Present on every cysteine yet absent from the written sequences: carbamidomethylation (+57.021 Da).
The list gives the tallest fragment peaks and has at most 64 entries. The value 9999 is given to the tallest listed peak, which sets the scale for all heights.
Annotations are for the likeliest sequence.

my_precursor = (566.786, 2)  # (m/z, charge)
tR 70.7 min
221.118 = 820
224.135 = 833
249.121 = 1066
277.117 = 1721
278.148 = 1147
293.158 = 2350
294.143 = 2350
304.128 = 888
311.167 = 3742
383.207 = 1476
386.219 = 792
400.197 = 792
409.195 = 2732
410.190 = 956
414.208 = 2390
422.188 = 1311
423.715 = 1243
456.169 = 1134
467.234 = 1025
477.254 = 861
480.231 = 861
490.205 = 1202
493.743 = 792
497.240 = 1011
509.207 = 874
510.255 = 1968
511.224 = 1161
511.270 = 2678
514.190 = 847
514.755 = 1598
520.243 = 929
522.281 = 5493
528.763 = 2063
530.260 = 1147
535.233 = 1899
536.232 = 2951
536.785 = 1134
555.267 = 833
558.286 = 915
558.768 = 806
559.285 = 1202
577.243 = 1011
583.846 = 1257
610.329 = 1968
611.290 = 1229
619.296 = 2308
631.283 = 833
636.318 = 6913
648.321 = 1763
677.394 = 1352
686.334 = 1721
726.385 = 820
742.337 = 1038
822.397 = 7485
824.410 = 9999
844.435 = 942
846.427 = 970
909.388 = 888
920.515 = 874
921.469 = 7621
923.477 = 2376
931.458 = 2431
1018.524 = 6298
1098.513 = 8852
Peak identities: 409.195 is y3 +MMK, 522.281 is y4 +L, 636.318 is y5 +N, 822.397 is y6 +W, 921.469 is y7 +V, 1018.524 is y8 +P, 311.167 is b3 +NPV, 611.290 is b5 +WN, 619.296 is y5-17, 293.158 is b3-18, 294.143 is b3-17, 480.231 is b4-17, 383.207 is PVW internal, 400.197 is VWN internal, 610.329 is PVWNL internal
Putative peptide: NPVWNLMMK (99%)
Calculated mass: 1131.5569 Da
Intensity explained: 40%
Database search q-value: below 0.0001
Precursor neutral mass: 1131.557 Da
Order not shown by the fragments: M7-K9

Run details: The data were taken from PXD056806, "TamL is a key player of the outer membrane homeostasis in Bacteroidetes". Species: Flavobacterium johnsoniae. Conditions of this sample: medium: CYE medium. The proteins underwent trypsin digestion. The spectra were recorded on timsTOF Pro.